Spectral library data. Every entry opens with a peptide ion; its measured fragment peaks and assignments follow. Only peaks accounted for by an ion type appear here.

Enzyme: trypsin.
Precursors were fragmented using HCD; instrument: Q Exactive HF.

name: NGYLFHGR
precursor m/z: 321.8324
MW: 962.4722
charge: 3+
Peak m/z	relative abundance	annotation
110.07	4076	Imm-H
112.09	402	Imm-R-NH3
120.08	8744	Imm-F
136.08	10000	Imm-Y
144.08	665	a2
155.05	1562	b2-NH3
158.09	238	y1-NH3
172.07	396	b2
175.12	2279	y1
185.10	1377	y3 2+
193.10	2641	int. GY-CO
195.09	189	int. HG
215.11	244	y2-NH3
221.09	872	int. GY
232.14	5758	y2
233.16	3549	int. LF-CO
249.16	670	int. YL-CO
257.14	213	int. FH-CO
258.64	676	y4 2+
261.16	793	int. LF
277.15	121	int. YL
285.13	1300	int. FH
315.18	792	y5 2+
352.17	523	y3-NH3
369.20	8723	y3
398.22	229	int. LFH
499.24	141	y4-NH3
516.27	6288	y4
629.35	2085	y5
Reliability: 99%